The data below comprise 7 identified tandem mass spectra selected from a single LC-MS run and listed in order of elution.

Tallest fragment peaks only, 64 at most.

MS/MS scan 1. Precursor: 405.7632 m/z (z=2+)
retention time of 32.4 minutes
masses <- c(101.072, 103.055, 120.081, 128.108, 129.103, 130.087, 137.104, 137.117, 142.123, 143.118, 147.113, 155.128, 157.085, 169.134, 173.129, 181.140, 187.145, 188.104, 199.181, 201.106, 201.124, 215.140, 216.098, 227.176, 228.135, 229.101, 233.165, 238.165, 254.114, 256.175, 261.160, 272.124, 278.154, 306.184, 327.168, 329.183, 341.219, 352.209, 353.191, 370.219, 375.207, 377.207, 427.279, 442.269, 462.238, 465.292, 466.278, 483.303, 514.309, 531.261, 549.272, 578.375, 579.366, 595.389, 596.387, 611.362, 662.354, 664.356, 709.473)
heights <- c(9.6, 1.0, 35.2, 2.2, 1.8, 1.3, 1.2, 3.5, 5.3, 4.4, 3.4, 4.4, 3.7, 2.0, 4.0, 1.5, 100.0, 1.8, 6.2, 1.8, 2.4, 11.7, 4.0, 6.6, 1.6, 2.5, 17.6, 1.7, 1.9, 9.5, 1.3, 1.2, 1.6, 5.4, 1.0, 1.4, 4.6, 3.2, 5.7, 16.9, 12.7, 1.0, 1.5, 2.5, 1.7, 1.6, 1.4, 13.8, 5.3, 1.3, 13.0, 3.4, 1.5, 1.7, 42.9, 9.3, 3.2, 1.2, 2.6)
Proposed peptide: TILLNTK(+8.01) [0.99]
Modified residues: a heavy SILAC label on K7
Error: +2.0 ppm
Protein: Ras GTPase-activating-like protein IQGAP1 (IQGAP1, P46940)
Peak identities:
y1-H2O 137.117
y1 155.128
a2 187.145
internal NT-CO 188.104
internal IL-CO 199.181
b2 215.140
internal NT 216.098
internal IL 227.176
internal LN 228.135
y2-H2O 238.165
y2 256.175
internal LNT 329.183
internal LLN 341.219
y3-H2O 352.209
y3-NH3 353.191
y3 370.219
internal LLNT 442.269
y4-H2O 465.292
y4-NH3 466.278
y4 483.303
y5-H2O 578.375
y5-NH3 579.366
y5 596.387
y6 709.473

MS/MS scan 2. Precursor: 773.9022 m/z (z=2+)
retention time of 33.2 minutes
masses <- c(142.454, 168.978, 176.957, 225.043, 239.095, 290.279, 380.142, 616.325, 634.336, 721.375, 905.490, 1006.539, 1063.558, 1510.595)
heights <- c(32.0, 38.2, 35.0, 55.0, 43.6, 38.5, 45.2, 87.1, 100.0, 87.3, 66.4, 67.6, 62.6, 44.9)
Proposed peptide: LDSPAGTALSPSGHTK(+8.01) [0.90]
Modified residues: a heavy SILAC label on K16
Error: +1.3 ppm
Protein: Pyrroline-5-carboxylate reductase 1, mitochondrial (PYCR1, P32322)
Peak identities:
y13^2 616.325
y6 634.336
y7 721.375
y9 905.490
y10 1006.539
y11 1063.558

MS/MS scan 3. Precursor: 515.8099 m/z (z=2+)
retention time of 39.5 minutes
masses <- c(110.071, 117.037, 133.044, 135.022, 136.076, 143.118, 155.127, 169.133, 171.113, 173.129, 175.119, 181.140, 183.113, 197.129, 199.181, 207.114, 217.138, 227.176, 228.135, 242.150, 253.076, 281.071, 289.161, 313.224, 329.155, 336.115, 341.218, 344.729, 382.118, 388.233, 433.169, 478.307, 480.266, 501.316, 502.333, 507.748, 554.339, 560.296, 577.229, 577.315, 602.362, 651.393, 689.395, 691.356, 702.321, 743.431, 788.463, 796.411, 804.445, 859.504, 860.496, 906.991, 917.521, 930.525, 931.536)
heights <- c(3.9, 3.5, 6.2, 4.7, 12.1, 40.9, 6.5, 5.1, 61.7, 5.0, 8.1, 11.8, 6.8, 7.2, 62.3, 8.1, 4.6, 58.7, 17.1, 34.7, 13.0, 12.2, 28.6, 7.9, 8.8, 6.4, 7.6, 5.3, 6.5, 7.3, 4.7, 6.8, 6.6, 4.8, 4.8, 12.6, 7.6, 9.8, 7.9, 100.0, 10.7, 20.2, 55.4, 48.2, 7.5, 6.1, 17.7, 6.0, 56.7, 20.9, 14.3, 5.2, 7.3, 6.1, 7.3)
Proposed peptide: LLLNPGNQR(+6.02) [0.95]
Modified residues: a heavy SILAC label on R9
Error: +2.5 ppm
Protein: Tyrosine-protein kinase Yes (YES1, P07947)
Peak identities:
y1 181.140
a2 199.181
b2 227.176
internal LN 228.135
y5^2 289.161
y4 480.266
y5-NH3 560.296
y5 577.315
y6 691.356
y7 804.445
y8 917.521
Apparently also in the isolation window: VAAVSTIVNR [z=2] - b2 171.113, y1 175.119, b3 242.150, b4 341.218, y3 388.233, y4 501.316, y5 602.362, y6 689.395, y7 788.463, y8 859.504

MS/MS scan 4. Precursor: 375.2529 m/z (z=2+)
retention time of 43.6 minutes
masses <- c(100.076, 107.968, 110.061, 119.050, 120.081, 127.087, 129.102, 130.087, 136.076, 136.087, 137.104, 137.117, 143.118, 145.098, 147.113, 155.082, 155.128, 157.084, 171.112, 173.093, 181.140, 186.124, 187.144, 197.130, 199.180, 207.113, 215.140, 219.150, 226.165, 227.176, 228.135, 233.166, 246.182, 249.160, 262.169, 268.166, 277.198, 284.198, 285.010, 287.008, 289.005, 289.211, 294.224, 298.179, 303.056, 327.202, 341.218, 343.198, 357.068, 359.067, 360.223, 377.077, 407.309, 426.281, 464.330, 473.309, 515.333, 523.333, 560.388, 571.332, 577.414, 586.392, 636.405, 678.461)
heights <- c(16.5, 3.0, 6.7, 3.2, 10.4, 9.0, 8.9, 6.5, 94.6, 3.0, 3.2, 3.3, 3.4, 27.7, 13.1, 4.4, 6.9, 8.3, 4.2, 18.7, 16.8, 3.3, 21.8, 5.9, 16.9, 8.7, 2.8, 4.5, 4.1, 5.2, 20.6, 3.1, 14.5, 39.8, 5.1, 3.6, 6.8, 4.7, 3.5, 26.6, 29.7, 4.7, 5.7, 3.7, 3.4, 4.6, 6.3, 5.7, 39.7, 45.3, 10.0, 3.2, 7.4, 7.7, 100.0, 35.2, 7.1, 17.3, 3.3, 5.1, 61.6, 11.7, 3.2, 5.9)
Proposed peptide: ATIGLIR(+6.02) [0.99]
Modified residues: a heavy SILAC label on R7
Error: +1.3 ppm
Protein: Junction plakoglobin (JUP, P14923)
Peak identities:
a2 145.098
b2-H2O 155.082
b2 173.093
y1 181.140
b3-H2O 268.166
y2-NH3 277.198
internal IGL 284.198
y5^2 289.211
y2 294.224
b4 343.198
y3 407.309
y4 464.330
y5-NH3 560.388
y5 577.414
y6 678.461

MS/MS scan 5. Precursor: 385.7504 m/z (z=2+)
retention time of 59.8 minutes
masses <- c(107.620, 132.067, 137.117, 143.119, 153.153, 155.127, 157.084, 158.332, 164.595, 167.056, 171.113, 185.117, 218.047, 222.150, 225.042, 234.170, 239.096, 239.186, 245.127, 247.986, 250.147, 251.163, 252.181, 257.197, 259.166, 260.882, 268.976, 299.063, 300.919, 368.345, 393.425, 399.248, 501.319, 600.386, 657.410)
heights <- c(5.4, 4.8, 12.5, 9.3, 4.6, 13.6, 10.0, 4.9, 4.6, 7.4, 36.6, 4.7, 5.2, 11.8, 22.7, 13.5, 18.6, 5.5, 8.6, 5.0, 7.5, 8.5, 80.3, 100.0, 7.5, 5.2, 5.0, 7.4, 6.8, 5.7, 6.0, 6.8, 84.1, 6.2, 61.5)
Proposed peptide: LGVK(+6.02)DAR(+6.02) [0.98]
Modified residues: a heavy SILAC label on K4 and a heavy SILAC label on R7
Error: +1.8 ppm
Protein: Polymerase delta-interacting protein 3 (POLDIP3, Q9BY77)
Peak identities:
a2 143.119
b2 171.113
y4^2 251.163
y4 501.319
y5 600.386
y6 657.410

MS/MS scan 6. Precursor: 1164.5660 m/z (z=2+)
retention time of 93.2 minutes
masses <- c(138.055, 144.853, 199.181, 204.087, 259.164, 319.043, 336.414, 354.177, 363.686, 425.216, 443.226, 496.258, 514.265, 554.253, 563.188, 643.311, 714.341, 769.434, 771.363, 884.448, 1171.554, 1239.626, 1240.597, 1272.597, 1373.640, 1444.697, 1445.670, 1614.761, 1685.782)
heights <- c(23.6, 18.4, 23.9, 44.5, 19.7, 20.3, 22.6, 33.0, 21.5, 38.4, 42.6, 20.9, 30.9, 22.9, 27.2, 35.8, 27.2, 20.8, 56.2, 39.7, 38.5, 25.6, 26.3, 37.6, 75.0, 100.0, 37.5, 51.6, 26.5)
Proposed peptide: AAAASAAEAGIATTGTEDSDDALLK(+8.01) [0.90]
Modified residues: a heavy SILAC label on K25
Error: -1.9 ppm
Peak identities:
b5-H2O 354.177
b6-H2O 425.216
b6 443.226
b7-H2O 496.258
b7 514.265
b8 643.311
b9 714.341
b10 771.363
b11 884.448
y11 1171.554
y12 1272.597
y13 1373.640
b17 1444.697

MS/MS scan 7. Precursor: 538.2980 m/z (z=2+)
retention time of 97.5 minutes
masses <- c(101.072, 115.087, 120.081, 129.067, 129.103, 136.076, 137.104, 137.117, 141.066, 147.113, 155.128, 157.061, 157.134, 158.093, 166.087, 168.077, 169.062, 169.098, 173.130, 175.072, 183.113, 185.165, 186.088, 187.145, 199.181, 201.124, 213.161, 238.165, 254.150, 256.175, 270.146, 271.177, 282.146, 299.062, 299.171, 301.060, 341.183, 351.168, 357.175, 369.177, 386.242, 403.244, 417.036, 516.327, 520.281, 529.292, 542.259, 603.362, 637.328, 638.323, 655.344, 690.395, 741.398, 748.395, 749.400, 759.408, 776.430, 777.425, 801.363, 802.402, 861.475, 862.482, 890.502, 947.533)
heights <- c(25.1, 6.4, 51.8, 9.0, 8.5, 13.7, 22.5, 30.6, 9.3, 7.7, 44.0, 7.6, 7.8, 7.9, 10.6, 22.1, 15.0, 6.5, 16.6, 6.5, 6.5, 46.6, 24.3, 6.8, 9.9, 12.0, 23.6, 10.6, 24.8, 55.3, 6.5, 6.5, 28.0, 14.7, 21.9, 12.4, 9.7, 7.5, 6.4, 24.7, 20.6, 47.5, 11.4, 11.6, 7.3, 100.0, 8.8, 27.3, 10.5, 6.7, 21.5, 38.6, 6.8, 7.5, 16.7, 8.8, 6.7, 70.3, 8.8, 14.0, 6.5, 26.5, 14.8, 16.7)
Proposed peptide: QGLSSSIFTK(+8.01) [0.99]
Modified residues: a heavy SILAC label on K10
Error: +1.3 ppm
Protein: Alpha-aminoadipic semialdehyde dehydrogenase (ALDH7A1, P49419)
Peak identities:
a1 101.072
imm. F 120.081
y1-H2O 137.117
y1 155.128
internal SS-H2O 157.061
a2 158.093
b2-H2O 168.077
b2-NH3 169.062
internal LS-CO 173.130
internal SS 175.072
internal LS-H2O 183.113
b2 186.088
internal LS 201.124
y2-H2O 238.165
y2 256.175
a3 271.177
b3-NH3 282.146
b3 299.171
b4-NH3 369.177
y3 403.244
y4 516.327
precursor-H2O^2 529.292
b6-H2O 542.259
y5 603.362
b7-H2O 655.344
y6 690.395
y7-H2O 759.408
y7 777.425
y8 890.502
y9 947.533

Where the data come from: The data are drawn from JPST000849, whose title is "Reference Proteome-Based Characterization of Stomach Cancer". Origin (species): Homo sapiens. Sample details: strain: MKN-74; material: cells; health: stomach cancer; fraction: fraction 7. Protease used: trypsin. Setup: Q Exactive, HCD.